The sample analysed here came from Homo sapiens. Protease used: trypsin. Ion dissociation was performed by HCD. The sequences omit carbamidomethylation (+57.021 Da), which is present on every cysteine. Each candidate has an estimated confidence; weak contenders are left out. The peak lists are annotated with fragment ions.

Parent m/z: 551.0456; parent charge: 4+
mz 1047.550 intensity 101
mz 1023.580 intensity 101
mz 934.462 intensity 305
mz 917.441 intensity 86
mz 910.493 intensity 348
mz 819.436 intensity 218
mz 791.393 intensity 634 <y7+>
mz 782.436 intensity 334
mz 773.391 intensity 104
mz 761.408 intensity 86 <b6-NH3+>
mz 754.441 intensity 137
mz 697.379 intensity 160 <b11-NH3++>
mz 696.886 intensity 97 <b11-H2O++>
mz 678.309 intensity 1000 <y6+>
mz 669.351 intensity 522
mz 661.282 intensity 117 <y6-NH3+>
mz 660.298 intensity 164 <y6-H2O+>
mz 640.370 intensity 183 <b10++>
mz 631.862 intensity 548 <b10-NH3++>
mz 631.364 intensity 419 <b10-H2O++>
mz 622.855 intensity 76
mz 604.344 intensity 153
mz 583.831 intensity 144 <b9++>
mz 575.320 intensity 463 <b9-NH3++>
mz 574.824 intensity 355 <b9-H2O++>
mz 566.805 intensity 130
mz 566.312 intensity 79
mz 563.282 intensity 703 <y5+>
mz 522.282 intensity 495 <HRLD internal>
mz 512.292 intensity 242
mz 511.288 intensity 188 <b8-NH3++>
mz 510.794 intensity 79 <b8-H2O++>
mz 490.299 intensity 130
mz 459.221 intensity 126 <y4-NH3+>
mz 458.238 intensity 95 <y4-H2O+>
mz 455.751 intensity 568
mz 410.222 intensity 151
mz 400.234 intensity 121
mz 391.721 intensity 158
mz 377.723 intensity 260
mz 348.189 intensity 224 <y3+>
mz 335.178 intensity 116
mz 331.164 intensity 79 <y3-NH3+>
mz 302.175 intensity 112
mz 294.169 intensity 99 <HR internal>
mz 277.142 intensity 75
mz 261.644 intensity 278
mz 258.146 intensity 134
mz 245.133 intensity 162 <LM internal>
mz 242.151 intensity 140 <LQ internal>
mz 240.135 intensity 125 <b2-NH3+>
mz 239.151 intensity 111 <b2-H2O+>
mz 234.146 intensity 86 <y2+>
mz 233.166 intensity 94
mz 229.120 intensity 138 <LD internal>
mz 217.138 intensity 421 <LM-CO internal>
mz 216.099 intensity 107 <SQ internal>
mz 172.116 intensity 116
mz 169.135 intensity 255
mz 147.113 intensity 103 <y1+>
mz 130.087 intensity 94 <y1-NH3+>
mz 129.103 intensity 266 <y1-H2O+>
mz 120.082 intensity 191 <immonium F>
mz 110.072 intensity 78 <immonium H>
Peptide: QKHRLDFLQLMIDSQNSK (prob. 0.90)
Mods: none; Theoretical neutral mass: 2200.1423 Da; Mass error: +5.0 ppm; Matched intensity: 61%; Bond coverage: 8 of 17; From protein: Cytochrome P450 3A5 (CYP3A5, P20815); Protein positions: 265-282; Observed mass: 2200.153 Da; Order not shown by the fragments: Q1-Q9, S14-Q15